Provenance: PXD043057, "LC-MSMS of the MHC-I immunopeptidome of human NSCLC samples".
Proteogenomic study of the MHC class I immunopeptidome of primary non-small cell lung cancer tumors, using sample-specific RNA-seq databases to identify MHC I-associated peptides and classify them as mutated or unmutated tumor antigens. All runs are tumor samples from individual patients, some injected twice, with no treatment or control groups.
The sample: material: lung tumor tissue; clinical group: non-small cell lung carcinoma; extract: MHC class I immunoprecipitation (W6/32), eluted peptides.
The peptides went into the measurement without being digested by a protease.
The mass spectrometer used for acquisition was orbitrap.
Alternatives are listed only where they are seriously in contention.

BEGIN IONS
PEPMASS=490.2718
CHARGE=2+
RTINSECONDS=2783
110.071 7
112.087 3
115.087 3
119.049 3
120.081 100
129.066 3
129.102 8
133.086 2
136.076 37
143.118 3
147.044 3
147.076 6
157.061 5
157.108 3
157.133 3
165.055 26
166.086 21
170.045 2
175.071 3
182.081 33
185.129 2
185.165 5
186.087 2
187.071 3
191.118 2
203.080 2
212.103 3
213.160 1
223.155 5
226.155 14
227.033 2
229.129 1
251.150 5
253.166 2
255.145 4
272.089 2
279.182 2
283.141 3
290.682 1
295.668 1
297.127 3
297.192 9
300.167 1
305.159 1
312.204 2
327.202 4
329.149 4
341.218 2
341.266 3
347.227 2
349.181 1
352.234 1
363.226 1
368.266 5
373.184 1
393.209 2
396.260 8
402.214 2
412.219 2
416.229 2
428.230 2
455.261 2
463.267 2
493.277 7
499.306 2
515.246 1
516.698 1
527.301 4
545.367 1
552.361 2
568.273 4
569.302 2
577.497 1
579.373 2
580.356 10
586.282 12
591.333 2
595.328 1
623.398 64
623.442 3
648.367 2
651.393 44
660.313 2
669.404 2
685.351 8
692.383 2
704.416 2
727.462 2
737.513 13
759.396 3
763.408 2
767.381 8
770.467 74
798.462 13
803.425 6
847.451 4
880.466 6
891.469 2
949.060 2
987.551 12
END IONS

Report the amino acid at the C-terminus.
Y (tyrosine).

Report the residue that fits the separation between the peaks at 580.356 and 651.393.
The gap equals 71.037 and corresponds to alanine (A), which has a residue mass of 71.037.

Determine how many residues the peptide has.
Its length is 9 residues.

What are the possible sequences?
* VLRPGGAFY, 0.99

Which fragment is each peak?
- 112.087: immonium R-NH3
- 120.081: immonium F
- 136.076: immonium Y
- 182.081: y1
- 185.165: a2
- 186.087: int. GGA
- 212.103: int. PGG
- 213.160: b2
- 253.166: b5-H2O(2+)
- 283.141: int. PGGA
- 290.682: b6(2+)
- 329.149: y2
- 341.266: a3
- 352.234: b3-NH3
- 552.361: a6
- 580.356: b6
- 623.398: a7
- 651.393: b7
- 767.381: y7
- 770.467: a8
- 798.462: b8
- 880.466: y8
Likely co-fragmented peptide: SSDPKAVMF (2+, m/z 491.24): y1 166.086, b2 175.071, y2 297.127, b5 515.246, b6 586.282, y5 595.328, b7 685.351, y6 692.383